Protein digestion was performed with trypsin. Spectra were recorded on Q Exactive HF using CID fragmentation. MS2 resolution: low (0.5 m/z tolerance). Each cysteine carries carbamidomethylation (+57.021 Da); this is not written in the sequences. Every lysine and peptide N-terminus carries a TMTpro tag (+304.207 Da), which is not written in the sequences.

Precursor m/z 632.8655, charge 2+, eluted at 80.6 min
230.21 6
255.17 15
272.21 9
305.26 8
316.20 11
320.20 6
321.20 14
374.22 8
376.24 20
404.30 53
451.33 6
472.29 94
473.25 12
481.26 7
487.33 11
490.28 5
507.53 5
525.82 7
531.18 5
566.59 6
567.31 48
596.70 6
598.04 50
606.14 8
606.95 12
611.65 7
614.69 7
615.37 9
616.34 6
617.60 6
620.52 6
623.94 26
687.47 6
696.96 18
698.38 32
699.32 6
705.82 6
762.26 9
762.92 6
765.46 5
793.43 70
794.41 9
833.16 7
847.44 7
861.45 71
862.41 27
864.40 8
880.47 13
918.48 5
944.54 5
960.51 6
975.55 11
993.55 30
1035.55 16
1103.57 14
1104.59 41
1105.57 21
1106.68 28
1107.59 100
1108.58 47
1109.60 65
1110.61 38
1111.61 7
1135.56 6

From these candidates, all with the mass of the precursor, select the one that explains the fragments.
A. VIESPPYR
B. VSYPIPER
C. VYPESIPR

VYPESIPR, candidate C. In terms of matched b and y ions, the counts are 3 for A, 4 for B and 9 for C.

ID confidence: probable
Fragment matches:
m/z 255.17: y2-NH3
m/z 272.21: y2
m/z 376.24: a1
m/z 404.30: b1
m/z 472.29: y4
m/z 473.25: y4 iso1
m/z 567.31: b2
m/z 623.94: precursor-H2O^2
m/z 698.38: y6
m/z 699.32: y6 iso1
m/z 765.46: a4
m/z 793.43: b4
m/z 794.41: b4 iso1
m/z 861.45: y7
m/z 880.47: b5
m/z 975.55: b6-H2O
m/z 993.55: b6